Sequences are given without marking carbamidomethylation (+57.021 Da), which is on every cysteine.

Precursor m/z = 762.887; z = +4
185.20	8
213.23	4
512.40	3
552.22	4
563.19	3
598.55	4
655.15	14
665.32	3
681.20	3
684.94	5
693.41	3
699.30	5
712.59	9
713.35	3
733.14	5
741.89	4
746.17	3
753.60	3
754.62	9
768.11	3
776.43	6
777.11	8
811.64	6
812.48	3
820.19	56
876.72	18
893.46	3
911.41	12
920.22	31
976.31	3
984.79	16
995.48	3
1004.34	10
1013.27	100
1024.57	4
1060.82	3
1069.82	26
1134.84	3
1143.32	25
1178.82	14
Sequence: VLDSDYAFIGESISQDLAVARHCNLVR
P(correct): 99%
Modifications: only the fixed ones
Elemental formula: C132H210N38O43S
Intensity explained: 80%
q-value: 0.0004
From protein: Glutamate receptor (LOC110088229, A0A6J0V3G7)
Taxon: Pogona vitticeps
Residues the ladder does not order: V1-L2, D3-Y6, A18-R27
Peak assignments: 1013.27 y18^2, 820.19 y14^2, 920.22 y16^2, 1069.82 y19^2, 1143.32 y20^2, 876.72 y15^2, 984.79 y17^2, 1178.82 y21^2, 655.15 y11^2, 911.41 b8, 712.59 y12^2, 185.20 a2, 776.43 y13^2, 598.55 y10^2, 1024.57 b9, 213.23 b2, 893.46 b8-18, 665.32 a6, 693.41 b6

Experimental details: The sample originates from Pogona vitticeps. Proteins were cut into peptides with trypsin. Acquired on Orbitrap Fusion Lumos. Low-resolution MS/MS; allow 0.5 m/z on fragment masses.